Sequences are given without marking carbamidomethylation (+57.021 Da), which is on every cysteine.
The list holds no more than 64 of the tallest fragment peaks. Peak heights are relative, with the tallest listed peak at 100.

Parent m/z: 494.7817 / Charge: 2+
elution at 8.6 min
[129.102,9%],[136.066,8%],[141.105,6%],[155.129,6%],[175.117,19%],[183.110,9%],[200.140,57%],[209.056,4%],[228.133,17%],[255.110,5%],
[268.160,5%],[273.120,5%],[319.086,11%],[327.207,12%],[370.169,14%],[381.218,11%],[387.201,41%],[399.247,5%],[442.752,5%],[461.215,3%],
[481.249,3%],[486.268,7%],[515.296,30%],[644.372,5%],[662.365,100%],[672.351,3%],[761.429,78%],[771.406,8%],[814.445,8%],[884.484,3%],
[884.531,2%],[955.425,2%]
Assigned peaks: 175.117 = y1 +R, 387.201 = y3 +PD, 515.296 = y4 +K, 662.365 = y5 +F, 761.429 = y6 +V, 381.218 = y6²⁺, 228.133 = b2 +NL, 327.207 = b3 +V, 814.445 = b7, 273.120 = y2-NH3, 370.169 = y3-NH3, 200.140 = a2, 486.268 = parent-NH3²⁺
Possible peptides:
- NLVFKPDR 0.99
Formula: C45H73N13O12
Monoisotopic mass: 987.5502 Da
Share of listed intensity explained: 80%
Bonds covered: 5 of 7
Protein: Protein CURVATURE THYLAKOID 1B, chloroplastic (CURT1B, Q8LCA1)
Position in protein: 149-156
Measured neutral mass: 987.549 Da
Residues the ladder does not order: N1-L2, P6-D7

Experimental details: The sample was sourced from Arabidopsis thaliana. Enzyme used for proteolysis: trypsin. The experiment used TripleTOF 5600 as its mass spectrometer.